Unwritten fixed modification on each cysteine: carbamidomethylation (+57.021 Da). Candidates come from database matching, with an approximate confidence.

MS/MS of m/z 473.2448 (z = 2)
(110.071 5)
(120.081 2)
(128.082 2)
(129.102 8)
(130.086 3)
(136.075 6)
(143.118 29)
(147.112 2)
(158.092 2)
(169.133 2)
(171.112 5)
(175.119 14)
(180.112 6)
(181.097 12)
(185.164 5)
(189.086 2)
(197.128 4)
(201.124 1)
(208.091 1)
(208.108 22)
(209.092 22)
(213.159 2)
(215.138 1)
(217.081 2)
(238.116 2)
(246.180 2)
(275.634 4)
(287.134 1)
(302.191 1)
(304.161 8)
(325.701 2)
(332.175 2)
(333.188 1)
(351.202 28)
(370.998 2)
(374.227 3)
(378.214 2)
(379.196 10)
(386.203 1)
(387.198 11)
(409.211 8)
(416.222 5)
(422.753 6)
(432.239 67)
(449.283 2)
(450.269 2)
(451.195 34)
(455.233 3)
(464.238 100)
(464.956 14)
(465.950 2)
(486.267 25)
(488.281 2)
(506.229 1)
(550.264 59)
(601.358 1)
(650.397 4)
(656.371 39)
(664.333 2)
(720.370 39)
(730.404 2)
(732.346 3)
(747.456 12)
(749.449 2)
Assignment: QPGLVM(+15.99)ER
How sure: 0.99
Alternatives: none in contention
PTMs: oxidation on M6
Monoisotopic mass: 944.4750 Da
Matched intensity: 66%
Cleavages seen: 7 of 7
From protein: LLGL scribble cell polarity complex component 2 (LLGL2, Q6P1M3)
Protein positions: 971-978
Observed mass: 944.475 Da
Residues the ladder does not order: none
Fragment ions:
143.118: int(GL-CO)
158.092: y1-NH3
171.112: int(GL)
175.119: y1
185.164: int(LV-CO)
208.108: b2-H2O
209.092: b2-NH3
213.159: int(LV)
275.634: y4 2+
287.134: y2-NH3
304.161: y2
332.175: y5 2+
378.214: b4-H2O
379.196: b4-NH3
387.198: y3-CH4SO
409.211: y7 2+
451.195: y3
464.238: p-H2O 2+
486.267: y4-CH4SO
550.264: y4
656.371: y6-CH4SO
720.370: y6

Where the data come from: The biological material was derived from Homo sapiens. Peptides were produced with trypsin as the protease. The technique used to fragment the peptides was HCD.